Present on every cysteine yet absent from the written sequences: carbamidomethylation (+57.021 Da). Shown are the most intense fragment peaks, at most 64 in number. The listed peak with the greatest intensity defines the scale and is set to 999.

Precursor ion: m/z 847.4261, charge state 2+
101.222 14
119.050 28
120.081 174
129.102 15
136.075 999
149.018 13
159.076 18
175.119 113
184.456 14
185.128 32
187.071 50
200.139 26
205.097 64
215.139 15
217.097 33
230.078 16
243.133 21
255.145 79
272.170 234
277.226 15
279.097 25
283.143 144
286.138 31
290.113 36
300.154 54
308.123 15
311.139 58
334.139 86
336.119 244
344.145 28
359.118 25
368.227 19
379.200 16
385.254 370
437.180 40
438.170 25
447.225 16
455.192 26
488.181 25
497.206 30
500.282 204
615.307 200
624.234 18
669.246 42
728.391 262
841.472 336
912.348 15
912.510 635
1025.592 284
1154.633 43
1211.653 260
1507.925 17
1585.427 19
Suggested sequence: GDYFGEIALLN[+0.9840]DLPR [near certain]
Modifications: deamidation on N11
Formula: C77H116N18O25
Error: +1.0 ppm
Cleavages seen: 12 of 14
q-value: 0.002
Measured neutral mass: 1692.838 Da
Order not fixed by the main ion series: G1-Y3
Assigned peaks: 120.081 [immonium F]; 136.075 [immonium Y]; 159.076 [internal GE-CO]; 175.119 [y1]; 185.128 [internal IA]; 187.071 [internal GE]; 205.097 [internal FG]; 215.139 [internal EI-CO]; 243.133 [internal EI]; 255.145 [y2-NH3]; 272.170 [y2]; 279.097 [internal DY]; 283.143 [internal YF-CO]; 300.154 [internal GEI]; 308.123 [a3]; 311.139 [internal YF]; 334.139 [internal FGE]; 336.119 [b3]; 344.145 [internal LN[+0.9840]D]; 368.227 [y3-NH3]; 385.254 [y3]; 500.282 [y4]; 615.307 [y5]; 669.246 [b6]; 728.391 [y6]; 841.472 [y7]; 912.510 [y8]; 1025.592 [y9]; 1154.633 [y10]; 1211.653 [y11]

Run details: This sample is of Saccharomycopsis capsularis origin. Sample conditions: strain: CBS5638; material: cells; treatment: sporulation; time: 24 days; medium: YM agar. The digesting enzyme was trypsin. The instrument in this experiment was Q Exactive. The peak lists were processed by MaxQuant, which moves fragments of known charge to their 1+ m/z.